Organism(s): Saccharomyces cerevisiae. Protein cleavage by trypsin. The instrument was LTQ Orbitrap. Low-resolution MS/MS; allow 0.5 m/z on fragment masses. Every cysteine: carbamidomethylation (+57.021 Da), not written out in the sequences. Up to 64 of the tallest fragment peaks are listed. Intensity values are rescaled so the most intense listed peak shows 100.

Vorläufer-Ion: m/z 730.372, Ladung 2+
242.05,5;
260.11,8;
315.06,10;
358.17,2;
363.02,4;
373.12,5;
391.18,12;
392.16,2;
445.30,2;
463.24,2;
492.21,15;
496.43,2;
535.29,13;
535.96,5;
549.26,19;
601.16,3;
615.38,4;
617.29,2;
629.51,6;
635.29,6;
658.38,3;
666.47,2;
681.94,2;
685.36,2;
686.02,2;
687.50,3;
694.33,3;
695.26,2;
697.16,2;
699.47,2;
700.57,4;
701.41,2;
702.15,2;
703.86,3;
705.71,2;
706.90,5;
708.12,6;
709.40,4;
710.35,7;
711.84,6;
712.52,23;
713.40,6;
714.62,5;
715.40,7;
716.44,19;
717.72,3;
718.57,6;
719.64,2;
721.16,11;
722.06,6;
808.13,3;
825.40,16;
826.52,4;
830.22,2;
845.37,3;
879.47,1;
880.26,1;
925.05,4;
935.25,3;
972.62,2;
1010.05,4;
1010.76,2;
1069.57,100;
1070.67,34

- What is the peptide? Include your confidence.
  1. DSGMPFPISYLAR(+6) [99%]

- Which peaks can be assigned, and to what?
  242.05 (b3-18); 260.11 (b3); 373.12 (b4-18); 391.18 (b4); 392.16 (b4 13C); 535.29 (y9^2); 615.38 (y5); 617.29 (b6-18); 629.51 (y11^2); 635.29 (b6); 710.35 (y6-18); 721.16 (parent-18^2); 825.40 (y7); 826.52 (y7 13C); 845.37 (b8); 972.62 (y8); 1069.57 (y9); 1070.67 (y9 13C)